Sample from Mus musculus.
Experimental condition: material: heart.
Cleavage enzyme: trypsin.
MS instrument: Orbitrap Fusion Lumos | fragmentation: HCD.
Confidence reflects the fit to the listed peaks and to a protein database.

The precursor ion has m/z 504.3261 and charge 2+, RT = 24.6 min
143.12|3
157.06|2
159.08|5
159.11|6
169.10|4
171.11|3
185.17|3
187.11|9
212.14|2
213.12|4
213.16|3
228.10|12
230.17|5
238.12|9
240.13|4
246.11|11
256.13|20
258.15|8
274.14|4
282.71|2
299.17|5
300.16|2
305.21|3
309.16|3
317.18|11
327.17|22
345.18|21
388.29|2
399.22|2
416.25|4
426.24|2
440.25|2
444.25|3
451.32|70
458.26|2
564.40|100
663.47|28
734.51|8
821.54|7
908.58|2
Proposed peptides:
1. VSSAVLK[TMTpro] (99%)
Elemental formula: C39[13C]7H83N9[15N]2O13 | Precursor mass error: +2.9 ppm | Intensity explained: 90% | Bond coverage: 6 of 6 | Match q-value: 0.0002 | Protein match: NADH dehydrogenase [ubiquinone] 1 alpha subcomplex subunit 8 (Ndufa8, Q9DCJ5) | Location: 20-26 | Species: Mus musculus | Observed mass: 1006.638 Da
Fragment ions: 143.12: internal AV-CO | 159.08: internal SA | 159.11: a2 | 169.10: b2-H2O | 171.11: internal AV | 185.17: internal VL-CO | 187.11: b2 | 213.16: internal VL | 228.10: internal SSA-H2O | 240.13: internal SAV-H2O | 246.11: internal SSA | 256.13: b3-H2O | 258.15: internal SAV | 274.14: b3 | 305.21: whole tag | 317.18: a4 | 327.17: b4-H2O | 345.18: b4 | 416.25: a5 | 426.24: b5-H2O | 444.25: b5 | 451.32: y1 | 564.40: y2 | 663.47: y3 | 734.51: y4 | 821.54: y5 | 908.58: y6